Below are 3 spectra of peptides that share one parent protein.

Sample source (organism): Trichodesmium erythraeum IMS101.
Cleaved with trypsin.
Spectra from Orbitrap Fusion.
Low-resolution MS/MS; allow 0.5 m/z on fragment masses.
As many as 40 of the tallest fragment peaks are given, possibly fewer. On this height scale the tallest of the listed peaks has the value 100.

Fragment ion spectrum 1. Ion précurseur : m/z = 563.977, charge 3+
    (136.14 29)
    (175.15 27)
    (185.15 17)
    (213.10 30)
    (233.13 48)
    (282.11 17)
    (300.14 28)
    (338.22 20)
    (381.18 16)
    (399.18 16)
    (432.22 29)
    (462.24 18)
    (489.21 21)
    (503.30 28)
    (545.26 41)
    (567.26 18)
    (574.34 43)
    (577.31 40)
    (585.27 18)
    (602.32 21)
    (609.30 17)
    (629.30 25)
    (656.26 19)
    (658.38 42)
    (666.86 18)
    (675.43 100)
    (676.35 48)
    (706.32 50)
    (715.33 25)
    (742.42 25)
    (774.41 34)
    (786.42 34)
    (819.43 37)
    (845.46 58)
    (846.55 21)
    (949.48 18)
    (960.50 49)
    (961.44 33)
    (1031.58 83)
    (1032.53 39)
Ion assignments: 175.15 [y1]; 233.13 [a2]; 338.22 [y6^2]; 399.18 [y3-NH3]; 503.30 [y4]; 574.34 [y5]; 585.27 [b12-H2O^2]; 609.30 [y12^2]; 629.30 [b13-H2O^2 or b13-NH3^2]; 666.86 [y13^2]; 675.43 [y6]; 676.35 [y6 isotope]; 715.33 [y14^2]; 774.41 [y7]; 845.46 [y8]; 846.55 [y8 isotope]; 960.50 [y9]; 961.44 [y9 isotope]; 1031.58 [y10]; 1032.53 [y10 isotope]
Possible peptides:
1. LFPDSVADAVTASLKR (0.99)

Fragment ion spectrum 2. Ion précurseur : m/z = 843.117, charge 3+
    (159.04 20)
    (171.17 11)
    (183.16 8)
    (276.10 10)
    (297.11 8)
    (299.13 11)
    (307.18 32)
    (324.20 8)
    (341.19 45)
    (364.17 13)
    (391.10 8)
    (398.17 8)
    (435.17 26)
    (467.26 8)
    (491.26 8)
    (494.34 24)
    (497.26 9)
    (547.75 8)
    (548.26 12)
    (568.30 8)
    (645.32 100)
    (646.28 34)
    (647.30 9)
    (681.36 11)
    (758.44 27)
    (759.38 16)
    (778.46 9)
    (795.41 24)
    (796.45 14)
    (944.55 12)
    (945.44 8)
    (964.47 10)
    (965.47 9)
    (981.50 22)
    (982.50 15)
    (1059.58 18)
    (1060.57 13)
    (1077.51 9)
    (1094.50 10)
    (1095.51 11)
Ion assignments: 159.04 [imm. W]; 171.17 [a2]; 307.18 [y2]; 341.19 [b7^2]; 364.17 [y3]; 398.17 [b4]; 435.17 [y4]; 491.26 [b9^2]; 497.26 [b5]; 547.75 [b10^2]; 548.26 [y5]; 568.30 [b6]; 645.32 [y6]; 646.28 [y6 isotope]; 681.36 [b7]; 758.44 [y7]; 759.38 [y7 isotope]; 778.46 [b8-NH3]; 795.41 [b8]; 796.45 [b8 isotope]; 944.55 [y9]; 945.44 [y9 isotope]; 964.47 [b9-NH3]; 981.50 [b9]; 982.50 [b9 isotope]; 1059.58 [y10]; 1060.57 [y10 isotope]; 1077.51 [b10-NH3]; 1094.50 [b10]
Possible peptides:
1. TPAQVALNWLVFQDSVIPIAGC[Carbamidomethyl]K (0.99)

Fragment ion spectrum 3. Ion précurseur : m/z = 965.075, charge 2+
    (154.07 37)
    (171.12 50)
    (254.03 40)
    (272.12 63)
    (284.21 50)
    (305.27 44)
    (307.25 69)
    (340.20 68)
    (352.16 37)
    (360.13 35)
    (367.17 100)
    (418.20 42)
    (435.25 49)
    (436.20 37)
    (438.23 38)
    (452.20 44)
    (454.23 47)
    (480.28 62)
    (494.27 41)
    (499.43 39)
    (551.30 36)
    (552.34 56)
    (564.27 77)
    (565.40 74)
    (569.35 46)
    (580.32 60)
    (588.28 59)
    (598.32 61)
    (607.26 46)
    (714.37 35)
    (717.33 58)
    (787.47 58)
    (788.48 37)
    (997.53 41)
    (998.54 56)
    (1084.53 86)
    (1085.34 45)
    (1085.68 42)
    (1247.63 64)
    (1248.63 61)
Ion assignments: 171.12 [b2]; 284.21 [b3]; 305.27 [y3]; 367.17 [b4-H2O]; 418.20 [y4]; 480.28 [b5-H2O]; 499.43 [y10^2]; 588.28 [y6]; 787.47 [y8]; 788.48 [y8 isotope]; 997.53 [y10]; 1084.53 [y11]; 1085.34 [y11 isotope]; 1247.63 [y12]; 1248.63 [y12 isotope]
Possible peptides:
1. LGITILAYSPLAQGLLTGK (0.95)

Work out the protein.
Aldo/keto reductase (Tery_0458, Q119A8).

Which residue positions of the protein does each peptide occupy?
LFPDSVADAVTASLKR (94-109), LGITILAYSPLAQGLLTGK (199-217), TPAQVALNWLVFQDSVIPIAGCK (259-281).

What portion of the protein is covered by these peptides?
58 out of 314 residues (18%).